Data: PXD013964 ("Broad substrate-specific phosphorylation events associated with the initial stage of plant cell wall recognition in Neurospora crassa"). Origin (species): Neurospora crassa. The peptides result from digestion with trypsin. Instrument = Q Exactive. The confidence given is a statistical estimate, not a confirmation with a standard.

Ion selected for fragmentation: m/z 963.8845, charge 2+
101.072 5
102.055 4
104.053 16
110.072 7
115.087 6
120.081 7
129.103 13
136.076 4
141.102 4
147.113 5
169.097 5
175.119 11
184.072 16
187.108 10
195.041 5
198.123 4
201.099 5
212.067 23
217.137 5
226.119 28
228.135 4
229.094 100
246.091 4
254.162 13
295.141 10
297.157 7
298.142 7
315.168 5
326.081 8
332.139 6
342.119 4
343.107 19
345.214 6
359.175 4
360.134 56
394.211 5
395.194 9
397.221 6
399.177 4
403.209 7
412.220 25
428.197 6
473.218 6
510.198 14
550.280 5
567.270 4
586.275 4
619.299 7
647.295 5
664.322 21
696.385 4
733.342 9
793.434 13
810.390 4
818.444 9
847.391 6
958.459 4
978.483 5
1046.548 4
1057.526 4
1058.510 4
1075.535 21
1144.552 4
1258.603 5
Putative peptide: NNMLNS(ph)PPAHFNPQS(ph)V 99%
Molecular formula: C76H117N23O30P2S; Monoisotopic mass: 1925.7533 Da; Error: +0.6 ppm; Source protein: Serine/threonine-protein phosphatase (pzl-1, V5IQF0)
Annotation:
101.072	imm. Q
104.053	imm. M
110.072	imm. H
120.081	imm. F
141.102	internal-PA-CO
169.097	internal-PA
187.108	y(2)-H3PO4
198.123	internal-PQ-CO
201.099	a(2)
212.067	b(2)-NH3
226.119	internal-PQ
228.135	internal-LN
229.094	b(2)
246.091	internal-NM
315.168	y(3)-H3PO4
332.139	a(3)
342.119	b(3)-H2O
343.107	b(3)-NH3
359.175	internal-NML
360.134	b(3)
399.177	internal-HFN
403.209	internal-PPAH
412.220	y(4)-H3PO4
473.218	b(4)
510.198	y(4)
550.280	internal-PPAHF
567.270	internal-PAHFN
664.322	internal-PPAHFN
810.390	y(7)-H3PO4
978.483	y(9)-H3PO4
1075.535	y(10)-H3PO4